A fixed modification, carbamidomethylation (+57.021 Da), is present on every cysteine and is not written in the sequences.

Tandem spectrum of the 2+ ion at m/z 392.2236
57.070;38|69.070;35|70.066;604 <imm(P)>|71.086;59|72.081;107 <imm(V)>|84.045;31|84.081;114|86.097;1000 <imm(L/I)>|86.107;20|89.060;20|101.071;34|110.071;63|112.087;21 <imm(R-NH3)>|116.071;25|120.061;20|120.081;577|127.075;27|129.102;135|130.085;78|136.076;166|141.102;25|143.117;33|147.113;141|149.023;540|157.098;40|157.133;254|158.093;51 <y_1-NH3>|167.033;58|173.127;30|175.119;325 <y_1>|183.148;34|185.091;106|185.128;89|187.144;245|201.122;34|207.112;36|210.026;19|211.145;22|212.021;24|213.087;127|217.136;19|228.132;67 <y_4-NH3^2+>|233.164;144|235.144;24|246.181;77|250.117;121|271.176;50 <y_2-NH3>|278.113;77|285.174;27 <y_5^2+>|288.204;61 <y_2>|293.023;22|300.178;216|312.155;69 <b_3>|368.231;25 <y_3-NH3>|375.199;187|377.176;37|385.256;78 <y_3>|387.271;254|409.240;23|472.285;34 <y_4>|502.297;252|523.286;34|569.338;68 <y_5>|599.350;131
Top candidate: DVPSPLR
How sure: 98%
Lower-ranked matches: none
Mods: none; Elemental formula: C34H58N10O11; Calculated monoisotopic mass: 782.4287 Da; Share of listed intensity explained: 34%; Bonds covered: 5 of 6; Source protein: Inactive serine/threonine-protein kinase PLK5 (Plk5, Q4FZD7); Protein's organism: Mus musculus; Neutral mass: 782.433 Da; Order not shown by the fragments: D1-V2

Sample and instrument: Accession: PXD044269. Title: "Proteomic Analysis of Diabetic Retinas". Source species: Mus musculus. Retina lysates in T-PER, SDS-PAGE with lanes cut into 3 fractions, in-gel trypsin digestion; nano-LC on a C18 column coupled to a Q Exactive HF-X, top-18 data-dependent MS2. Sample details: strain: C57BL/6J; material: retina; extract: global proteome (no glycan enrichment). The peptides come from proteins digested with trypsin. Fragmentation technique: HCD.